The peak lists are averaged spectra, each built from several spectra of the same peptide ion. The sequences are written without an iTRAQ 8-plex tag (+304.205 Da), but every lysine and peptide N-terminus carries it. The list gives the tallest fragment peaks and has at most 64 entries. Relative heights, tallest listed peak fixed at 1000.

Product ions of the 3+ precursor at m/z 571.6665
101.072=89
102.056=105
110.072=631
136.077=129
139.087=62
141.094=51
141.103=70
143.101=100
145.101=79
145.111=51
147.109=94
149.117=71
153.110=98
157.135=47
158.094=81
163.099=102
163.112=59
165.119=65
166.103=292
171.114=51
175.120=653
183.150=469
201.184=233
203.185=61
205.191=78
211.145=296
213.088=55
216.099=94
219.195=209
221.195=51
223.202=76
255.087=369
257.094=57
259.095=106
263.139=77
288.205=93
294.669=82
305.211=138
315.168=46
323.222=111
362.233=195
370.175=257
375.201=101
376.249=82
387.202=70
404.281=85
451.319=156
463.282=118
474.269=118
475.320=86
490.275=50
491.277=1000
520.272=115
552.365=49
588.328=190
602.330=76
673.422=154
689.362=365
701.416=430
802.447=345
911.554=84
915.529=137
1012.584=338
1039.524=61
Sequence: GEPLPLLSQVAER
Estimated probability: 99%
Mods: only the fixed ones
Molecular formula: C69[13C]7H129N20[15N]O23
Intensity explained: 55%
Cleavages seen: 11 of 12
Protein's organism: Escherichia coli
Ion assignments:
175.12  y1
375.20  y3
474.27  y4
602.33  y5
689.36  y6
802.45  y7
915.53  y8
1012.58  y9
362.23  b1
491.28  b2
588.33  b3
701.42  b4
911.55  b6
158.09  y1-NH3
463.28  a2
673.42  a4
171.11  internal VA
183.15  internal PL-CO
211.15  internal PL
216.10  internal SQ
315.17  internal SQV
101.07  immonium Q
102.06  immonium E
305.21  tag ion

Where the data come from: The sample was sourced from Escherichia coli. Fragmentation | HCD.